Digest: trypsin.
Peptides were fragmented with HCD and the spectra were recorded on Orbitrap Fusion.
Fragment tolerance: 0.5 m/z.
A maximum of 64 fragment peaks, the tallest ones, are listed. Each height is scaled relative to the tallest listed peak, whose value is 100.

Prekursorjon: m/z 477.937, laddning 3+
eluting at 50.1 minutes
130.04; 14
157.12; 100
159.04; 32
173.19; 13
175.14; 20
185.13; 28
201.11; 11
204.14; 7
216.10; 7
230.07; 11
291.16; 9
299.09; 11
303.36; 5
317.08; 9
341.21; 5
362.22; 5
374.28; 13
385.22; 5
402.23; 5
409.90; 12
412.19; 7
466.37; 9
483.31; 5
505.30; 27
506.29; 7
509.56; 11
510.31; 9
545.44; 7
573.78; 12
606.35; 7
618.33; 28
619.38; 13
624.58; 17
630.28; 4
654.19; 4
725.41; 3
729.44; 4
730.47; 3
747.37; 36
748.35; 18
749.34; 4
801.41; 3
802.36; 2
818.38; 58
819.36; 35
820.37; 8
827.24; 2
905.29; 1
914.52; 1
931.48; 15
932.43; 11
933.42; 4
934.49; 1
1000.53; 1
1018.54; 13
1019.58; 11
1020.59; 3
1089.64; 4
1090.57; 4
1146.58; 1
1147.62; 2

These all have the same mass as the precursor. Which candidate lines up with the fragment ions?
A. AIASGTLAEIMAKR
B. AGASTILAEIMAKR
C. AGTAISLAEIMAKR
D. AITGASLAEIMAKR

Answer D: AITGASLAEIMAKR. b and y ion matches: 14 for A, 11 for B, 13 for C and 18 for D.

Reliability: 0.99
Identified fragments: a2 or y1-H2O (157.12), y7 (818.38), y6 (747.37), y7 isotope (819.36), b2 (185.13), y5 (618.33), y4 (505.30), y1 (175.14), y6 isotope (748.35), y12++ (624.58), y8 (931.48), y3 (374.28), y9 (1018.54), y5 isotope (619.38), y11++ (573.78), y7++ (409.90), y8 isotope (932.43), y8++ (466.37), y10++ (545.44), y4 isotope (506.29), b6-H2O (483.31), y10 (1089.64), y6-H2O (729.44), y7-NH3 (801.41), y7-NH3 isotope (802.36), y11 (1146.58)